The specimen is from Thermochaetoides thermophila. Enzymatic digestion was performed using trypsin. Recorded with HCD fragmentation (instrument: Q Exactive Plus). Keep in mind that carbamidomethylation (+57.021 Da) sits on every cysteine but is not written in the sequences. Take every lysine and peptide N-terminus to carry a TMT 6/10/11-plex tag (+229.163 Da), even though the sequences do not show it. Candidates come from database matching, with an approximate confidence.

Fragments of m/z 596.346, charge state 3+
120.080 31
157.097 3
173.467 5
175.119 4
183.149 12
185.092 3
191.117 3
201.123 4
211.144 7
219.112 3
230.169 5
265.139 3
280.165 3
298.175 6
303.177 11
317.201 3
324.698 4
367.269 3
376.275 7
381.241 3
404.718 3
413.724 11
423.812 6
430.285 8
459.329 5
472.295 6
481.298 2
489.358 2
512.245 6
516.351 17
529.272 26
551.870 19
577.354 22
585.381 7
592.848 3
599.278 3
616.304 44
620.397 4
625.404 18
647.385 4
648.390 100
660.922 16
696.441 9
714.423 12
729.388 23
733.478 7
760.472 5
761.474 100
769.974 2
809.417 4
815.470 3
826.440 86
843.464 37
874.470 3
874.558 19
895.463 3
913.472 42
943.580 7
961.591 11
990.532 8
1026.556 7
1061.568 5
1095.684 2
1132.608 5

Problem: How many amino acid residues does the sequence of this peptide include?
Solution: Residue count: 14.

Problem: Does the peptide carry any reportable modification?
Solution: No.

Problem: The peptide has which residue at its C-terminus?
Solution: Arginine (R)

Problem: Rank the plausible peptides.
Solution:
1. SIFALLSPLSPEQR [almost certain]

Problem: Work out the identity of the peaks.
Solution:
  120.080 immonium F
  157.097 internal-SP-CO
  175.119 y1+
  183.149 internal-PL-CO
  185.092 internal-SP
  191.117 internal-FA-CO
  201.123 internal-LS
  211.144 internal-PL
  219.112 internal-FA
  230.169 intact tag
  265.139 y4++
  280.165 internal-LSP-H2O
  298.175 internal-LSP
  303.177 y2+
  317.201 b1+
  404.718 y7-H2O++
  413.724 y7++
  430.285 b2+
  512.245 y4-NH3+
  529.272 y4+
  577.354 b3+
  599.278 y5-NH3+
  616.304 y5+
  620.397 a4+
  648.390 b4+
  729.388 y6+
  733.478 a5+
  761.474 b5+
  809.417 y7-NH3+
  826.440 y7+
  874.558 b6+
  895.463 y8-H2O+
  913.472 y8+
  943.580 b7-H2O+
  961.591 b7+
  1026.556 y9+
Probably mixed in: IELEEFAAFANALKK, 4+, precursor 596.11. Ions: y1+ 376.275, b2+ 472.295, b3+ 585.381, b4+ 714.423, b5+ 843.464, b6+ 990.532, b7+ 1061.568, b8+ 1132.608